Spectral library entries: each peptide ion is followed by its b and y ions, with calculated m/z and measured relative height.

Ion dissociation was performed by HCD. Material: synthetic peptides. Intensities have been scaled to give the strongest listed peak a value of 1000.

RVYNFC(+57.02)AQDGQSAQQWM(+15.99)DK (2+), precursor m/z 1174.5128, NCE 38
147.113:192 = y(1)
262.140:270 = y(2)
409.175:296 = y(3)
419.240:99 = b(3)
533.283:179 = b(4)
595.254:277 = y(4)
680.352:180 = b(5)
840.382:238 = b(6)
911.419:235 = b(7)
1039.478:285 = b(8)
1154.505:1000 = b(9)
1211.526:65 = b(10)
1339.585:197 = b(11)
1426.617:62 = b(12)
1497.654:88 = b(13)

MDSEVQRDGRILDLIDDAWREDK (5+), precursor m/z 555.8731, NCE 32
147.113:363 = y(1)
247.075:263 = b(2)
262.140:242 = y(2)
367.185:160 = y(5)^2
402.704:652 = y(6)^2
460.217:426 = y(7)^2
517.731:139 = y(8)^2
605.651:1000 = y(15)^3
733.363:316 = y(5)
758.365:165 = b(13)^2
795.725:356 = b(20)^3
801.412:365 = y(13)^2
804.400:203 = y(6)
919.427:305 = y(7)
1034.454:551 = y(8)

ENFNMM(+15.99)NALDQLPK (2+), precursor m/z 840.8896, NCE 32
147.113:99 = y(1)
244.093:321 = b(2)
244.166:1000 = y(2)
357.250:167 = y(3)
391.161:75 = b(3)
485.308:145 = y(4)
505.204:37 = b(4)
523.271:14 = y(9)^2
600.335:197 = y(5)
636.245:28 = b(5)
713.419:169 = y(6)
784.456:148 = y(7)
898.499:198 = y(8)
1045.535:103 = y(9)
1176.575:73 = y(10)
1290.618:69 = y(11)

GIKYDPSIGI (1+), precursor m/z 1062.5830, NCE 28
132.102:3 = y(1)
171.113:17 = b(2)
189.123:16 = y(2)
299.208:68 = b(3)
302.207:88 = y(3)
389.239:28 = y(4)
462.271:197 = b(4)
486.292:957 = y(5)
577.298:1000 = b(5)
601.319:145 = y(6)
674.351:61 = b(6)
761.383:148 = b(7)
764.383:52 = y(7)
874.467:537 = b(8)
892.477:175 = y(8)
931.488:114 = b(9)

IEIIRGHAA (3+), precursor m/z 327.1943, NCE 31
161.092:489 = y(2)
243.134:276 = b(2)
298.151:114 = y(3)
312.682:56 = y(6)^2
355.172:85 = y(4)
369.224:189 = y(7)^2
433.746:68 = y(8)^2
511.274:349 = y(5)
624.358:1000 = y(6)
737.442:189 = y(7)

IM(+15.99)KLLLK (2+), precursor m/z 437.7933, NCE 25
147.113:425 = y(1)
260.197:168 = y(2)
261.127:143 = b(2)
373.281:109 = y(3)
381.251:646 = y(6)^2
389.222:43 = b(3)
486.365:193 = y(4)
502.306:110 = b(4)
614.460:1000 = y(5)
615.390:195 = b(5)
728.474:244 = b(6)
761.495:546 = y(6)

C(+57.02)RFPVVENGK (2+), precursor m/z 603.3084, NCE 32
147.113:338 = y(1)
204.134:658 = y(2)
317.139:153 = b(2)
318.177:518 = y(3)
447.220:212 = y(4)
464.207:302 = b(3)
530.256:87 = b(9)^2
546.288:149 = y(5)
660.329:639 = b(5)
742.409:168 = y(7)
759.397:959 = b(6)
888.440:1000 = b(7)
1002.483:402 = b(8)
1059.504:299 = b(9)

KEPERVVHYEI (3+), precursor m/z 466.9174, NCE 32
132.102:435 = y(1)
258.145:69 = b(2)
261.145:54 = y(2)
380.205:41 = y(6)^2
419.743:68 = b(7)^2
488.272:1000 = b(8)^2
561.267:156 = y(4)
569.804:233 = b(9)^2
571.304:340 = y(9)^2
634.325:131 = b(10)^2
635.825:68 = y(10)^2
838.478:63 = b(7)
975.537:37 = b(8)